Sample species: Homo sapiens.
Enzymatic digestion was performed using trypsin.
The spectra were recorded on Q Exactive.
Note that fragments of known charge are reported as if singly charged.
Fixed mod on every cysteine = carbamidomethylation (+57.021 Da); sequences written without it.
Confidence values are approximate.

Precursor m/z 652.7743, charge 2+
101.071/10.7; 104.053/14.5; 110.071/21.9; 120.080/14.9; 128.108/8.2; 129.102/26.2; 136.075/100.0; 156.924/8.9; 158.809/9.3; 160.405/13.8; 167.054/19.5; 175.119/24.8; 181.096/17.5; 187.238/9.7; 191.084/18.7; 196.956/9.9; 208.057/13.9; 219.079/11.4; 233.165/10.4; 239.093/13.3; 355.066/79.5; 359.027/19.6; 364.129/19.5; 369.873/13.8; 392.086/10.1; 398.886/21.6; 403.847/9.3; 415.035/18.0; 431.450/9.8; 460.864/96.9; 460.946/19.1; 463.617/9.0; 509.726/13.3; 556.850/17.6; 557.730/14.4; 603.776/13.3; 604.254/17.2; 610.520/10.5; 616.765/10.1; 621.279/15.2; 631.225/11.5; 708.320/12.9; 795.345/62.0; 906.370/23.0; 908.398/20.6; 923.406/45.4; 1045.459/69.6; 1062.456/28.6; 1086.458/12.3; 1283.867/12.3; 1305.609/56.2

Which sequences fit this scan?
MSYQSSSTEER
Assignment confidence: 0.99

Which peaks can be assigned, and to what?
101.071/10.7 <imm(Q)>; 104.053/14.5 <imm(M)>; 110.071/21.9 <?>; 120.080/14.9 <?>; 128.108/8.2 <?>; 129.102/26.2 <?>; 136.075/100.0 <imm(Y)>; 156.924/8.9 <?>; 158.809/9.3 <?>; 160.405/13.8 <?>; 167.054/19.5 <?>; 175.119/24.8 <y1>; 181.096/17.5 <?>; 187.238/9.7 <?>; 191.084/18.7 <a2>; 196.956/9.9 <?>; 208.057/13.9 <?>; 219.079/11.4 <b2>; 233.165/10.4 <?>; 239.093/13.3 <?>; 355.066/79.5 <?>; 359.027/19.6 <?>; 364.129/19.5 <b3-H2O>; 369.873/13.8 <?>; 392.086/10.1 <?>; 398.886/21.6 <?>; 403.847/9.3 <?>; 415.035/18.0 <?>; 431.450/9.8 <?>; 460.864/96.9 <?>; 460.946/19.1 <?>; 463.617/9.0 <?>; 509.726/13.3 <?>; 556.850/17.6 <?>; 557.730/14.4 <?>; 603.776/13.3 <?>; 604.254/17.2 <y5-NH3>; 610.520/10.5 <?>; 616.765/10.1 <?>; 621.279/15.2 <y5>; 631.225/11.5 <?>; 708.320/12.9 <y6>; 795.345/62.0 <y7>; 906.370/23.0 <y8-NH3>; 908.398/20.6 <?>; 923.406/45.4 <y8>; 1045.459/69.6 <?>; 1062.456/28.6 <?>; 1086.458/12.3 <y9>; 1283.867/12.3 <?>; 1305.609/56.2 <?>

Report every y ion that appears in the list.
y1, y5, y6, y7, y8 and y9.